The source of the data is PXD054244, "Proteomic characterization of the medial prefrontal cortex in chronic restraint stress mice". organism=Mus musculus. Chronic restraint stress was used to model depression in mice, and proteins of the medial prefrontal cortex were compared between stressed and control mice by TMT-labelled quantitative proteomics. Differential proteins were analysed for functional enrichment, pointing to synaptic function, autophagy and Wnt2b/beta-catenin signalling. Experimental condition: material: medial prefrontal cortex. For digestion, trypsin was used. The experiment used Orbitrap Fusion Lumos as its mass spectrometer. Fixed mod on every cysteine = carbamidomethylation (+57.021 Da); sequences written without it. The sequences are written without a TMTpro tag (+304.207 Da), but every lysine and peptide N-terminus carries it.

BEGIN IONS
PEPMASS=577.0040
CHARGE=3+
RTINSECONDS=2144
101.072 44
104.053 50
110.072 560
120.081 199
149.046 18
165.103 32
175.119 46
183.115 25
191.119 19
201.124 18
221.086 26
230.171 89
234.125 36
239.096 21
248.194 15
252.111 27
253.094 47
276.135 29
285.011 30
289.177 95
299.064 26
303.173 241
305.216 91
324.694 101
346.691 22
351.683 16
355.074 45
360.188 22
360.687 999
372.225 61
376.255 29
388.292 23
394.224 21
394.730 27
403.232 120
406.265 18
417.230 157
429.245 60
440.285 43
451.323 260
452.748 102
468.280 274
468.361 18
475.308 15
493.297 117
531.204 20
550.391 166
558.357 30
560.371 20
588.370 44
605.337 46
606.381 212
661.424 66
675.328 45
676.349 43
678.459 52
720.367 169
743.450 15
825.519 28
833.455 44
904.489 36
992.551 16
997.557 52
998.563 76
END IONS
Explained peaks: 451.323 -> y1+ +K, 550.391 -> y2+ +V, 825.519 -> y4+ +FQ, 468.280 -> b1+ +Y, 605.337 -> b2+ +H, 303.173 -> b2++, 720.367 -> b3+ +D, 360.687 -> b3++, 833.455 -> b4+ +L, 417.230 -> b4++, 904.489 -> b5+ +A, 452.748 -> b5++, 661.424 -> y3-NH3+, 351.683 -> b3-H2O++, 440.285 -> a1+, 253.094 -> internal-HD, 276.135 -> internal-FQ, 101.072 -> imm(Q), 110.072 -> imm(H), 120.081 -> imm(F), 305.216 -> whole tag
Peptide call: YHDLAFQVK [99%]
Chemical formula: C69[13C]14H127N15[15N]4O20
Precursor error: +2.6 ppm
Order not shown by the fragments: F6-Q7